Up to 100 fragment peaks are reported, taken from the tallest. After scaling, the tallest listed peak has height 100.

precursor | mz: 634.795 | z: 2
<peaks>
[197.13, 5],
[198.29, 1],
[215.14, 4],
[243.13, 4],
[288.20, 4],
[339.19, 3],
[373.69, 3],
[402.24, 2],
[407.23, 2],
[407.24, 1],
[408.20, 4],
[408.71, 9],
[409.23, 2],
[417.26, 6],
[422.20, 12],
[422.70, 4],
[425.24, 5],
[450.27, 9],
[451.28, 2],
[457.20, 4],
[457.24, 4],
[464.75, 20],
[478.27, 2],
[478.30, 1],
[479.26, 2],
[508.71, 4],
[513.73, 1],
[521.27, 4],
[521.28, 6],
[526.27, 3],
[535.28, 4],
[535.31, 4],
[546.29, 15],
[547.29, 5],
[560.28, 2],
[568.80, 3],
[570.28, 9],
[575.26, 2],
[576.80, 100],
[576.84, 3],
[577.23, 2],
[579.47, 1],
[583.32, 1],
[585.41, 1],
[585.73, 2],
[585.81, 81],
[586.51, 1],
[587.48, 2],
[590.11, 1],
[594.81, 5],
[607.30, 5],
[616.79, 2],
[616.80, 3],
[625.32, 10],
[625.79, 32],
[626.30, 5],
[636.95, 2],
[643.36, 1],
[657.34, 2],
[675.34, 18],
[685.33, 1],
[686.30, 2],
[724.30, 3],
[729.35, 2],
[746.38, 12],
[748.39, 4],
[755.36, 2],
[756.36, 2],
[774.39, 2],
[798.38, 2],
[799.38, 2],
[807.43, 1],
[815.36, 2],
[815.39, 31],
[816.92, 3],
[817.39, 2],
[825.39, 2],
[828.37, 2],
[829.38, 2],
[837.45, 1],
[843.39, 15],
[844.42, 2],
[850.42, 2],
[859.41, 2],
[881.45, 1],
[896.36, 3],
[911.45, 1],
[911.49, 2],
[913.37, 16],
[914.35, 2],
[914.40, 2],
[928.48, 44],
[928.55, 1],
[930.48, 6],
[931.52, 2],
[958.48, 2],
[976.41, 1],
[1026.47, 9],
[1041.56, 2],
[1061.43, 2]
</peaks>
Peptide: ELLS[Phospho]AEENKR
Match confidence: very strong, 99%
Modifications: phosphorylation on S4
Theoretical neutral mass: 1267.5809 Da
Bonds covered: 7 of 9
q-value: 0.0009
Protein: SAFB-like transcription modulator (SLTM, Q9NWH9)
Residues: 141-150
Neutral mass: 1267.575 Da
Order not fixed by the main ion series: N8-R10
Marked peaks: 215.14 -> a2, 243.13 -> b2, 373.69 -> y6 2+, 408.20 -> y7-H3PO4 2+, 417.26 -> y3, 425.24 -> b4-H3PO4, 457.20 -> y7 2+, 464.75 -> y8-H3PO4 2+, 513.73 -> y8 2+, 521.28 -> y9-H3PO4 2+, 546.29 -> y4, 570.28 -> y9 2+, 585.81 -> prec-H3PO4 2+, 625.32 -> b6-H3PO4, 625.79 -> prec-H2O 2+, 657.34 -> y5-H2O, 675.34 -> y5, 729.35 -> y6-NH3, 746.38 -> y6, 815.39 -> y7-H3PO4, 896.36 -> y7-NH3, 913.37 -> y7, 928.48 -> y8-H3PO4, 1026.47 -> y8, 1041.56 -> y9-H3PO4

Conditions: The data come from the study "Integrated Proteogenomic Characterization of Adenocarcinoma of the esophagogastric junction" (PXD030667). Sample from Homo sapiens. Proteogenomic study of adenocarcinoma of the esophagogastric junction (AEG), profiling the proteome and phosphoproteome of tumor tissues and paired normal adjacent tissues from 103 untreated patients. Tumor versus normal differences and proteomic subtypes of tumors were examined. Proteins were cut into peptides with trypsin. Acquisition instrument: autoflex.